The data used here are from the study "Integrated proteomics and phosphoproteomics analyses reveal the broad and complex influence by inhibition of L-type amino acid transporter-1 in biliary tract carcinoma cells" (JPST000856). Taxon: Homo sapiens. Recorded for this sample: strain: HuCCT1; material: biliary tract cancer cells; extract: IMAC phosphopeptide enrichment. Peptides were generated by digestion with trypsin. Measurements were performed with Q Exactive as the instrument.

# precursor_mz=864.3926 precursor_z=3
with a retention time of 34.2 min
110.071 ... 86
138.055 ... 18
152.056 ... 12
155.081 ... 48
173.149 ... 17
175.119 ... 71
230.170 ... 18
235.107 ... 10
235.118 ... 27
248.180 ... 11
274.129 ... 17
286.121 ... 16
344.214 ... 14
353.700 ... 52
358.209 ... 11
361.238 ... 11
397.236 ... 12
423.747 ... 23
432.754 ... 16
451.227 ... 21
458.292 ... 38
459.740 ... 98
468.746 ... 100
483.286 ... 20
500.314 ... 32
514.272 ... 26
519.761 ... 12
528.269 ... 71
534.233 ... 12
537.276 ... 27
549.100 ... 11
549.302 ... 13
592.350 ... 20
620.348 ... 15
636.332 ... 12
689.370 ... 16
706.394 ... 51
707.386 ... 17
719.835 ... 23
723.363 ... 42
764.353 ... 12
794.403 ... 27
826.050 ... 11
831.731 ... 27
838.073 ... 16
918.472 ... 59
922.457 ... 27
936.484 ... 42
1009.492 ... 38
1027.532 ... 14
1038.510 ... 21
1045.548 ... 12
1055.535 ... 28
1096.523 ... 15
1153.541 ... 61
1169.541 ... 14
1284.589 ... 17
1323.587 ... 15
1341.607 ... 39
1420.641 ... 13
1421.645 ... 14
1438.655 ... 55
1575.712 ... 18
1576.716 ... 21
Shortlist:
- (tmt)-NRHS(ph)PDHPGMGSSQASSSSSLR (very high)
Molecular formula: C97[13C]4H165N35[15N]O40PS
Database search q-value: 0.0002
Organism: Homo sapiens
Measured neutral mass: 2590.156 Da
Residues the ladder does not order: H3-D6, S18-L21
Interpreted peaks:
110.071 ... 86 "immonium H"
138.055 ... 18 "?"
152.056 ... 12 "?"
155.081 ... 48 "int(PG)"
173.149 ... 17 "?"
175.119 ... 71 "y1"
230.170 ... 18 "intact tag"
235.107 ... 10 "?"
235.118 ... 27 "int(HP)"
248.180 ... 11 "?"
274.129 ... 17 "?"
286.121 ... 16 "int(PGM)"
344.214 ... 14 "b1"
353.700 ... 52 "b4-H3PO4²⁺"
358.209 ... 11 "y3-NH3"
361.238 ... 11 "?"
397.236 ... 12 "?"
423.747 ... 23 "?"
432.754 ... 16 "?"
451.227 ... 21 "?"
458.292 ... 38 "?"
459.740 ... 98 "b6-H3PO4²⁺"
468.746 ... 100 "?"
483.286 ... 20 "b2-NH3"
500.314 ... 32 "b2"
514.272 ... 26 "?"
519.761 ... 12 "?"
528.269 ... 71 "b7-H3PO4²⁺"
534.233 ... 12 "?"
537.276 ... 27 "?"
549.100 ... 11 "?"
549.302 ... 13 "y5"
592.350 ... 20 "?"
620.348 ... 15 "b3-NH3"
636.332 ... 12 "y6"
689.370 ... 16 "?"
706.394 ... 51 "b4-H3PO4"
707.386 ... 17 "?"
719.835 ... 23 "y15²⁺"
723.363 ... 42 "y7"
764.353 ... 12 "?"
794.403 ... 27 "y8"
826.050 ... 11 "?"
831.731 ... 27 "parent-H3PO4³⁺"
838.073 ... 16 "?"
918.472 ... 59 "b6-H3PO4"
922.457 ... 27 "y9"
936.484 ... 42 "?"
1009.492 ... 38 "y10"
1027.532 ... 14 "?"
1038.510 ... 21 "?"
1045.548 ... 12 "?"
1055.535 ... 28 "b7-H3PO4"
1096.523 ... 15 "y11"
1153.541 ... 61 "y12"
1169.541 ... 14 "?"
1284.589 ... 17 "y13"
1323.587 ... 15 "y14-H2O"
1341.607 ... 39 "y14"
1420.641 ... 13 "?"
1421.645 ... 14 "y15-NH3"
1438.655 ... 55 "y15"
1575.712 ... 18 "y16"
1576.716 ... 21 "y16 iso1"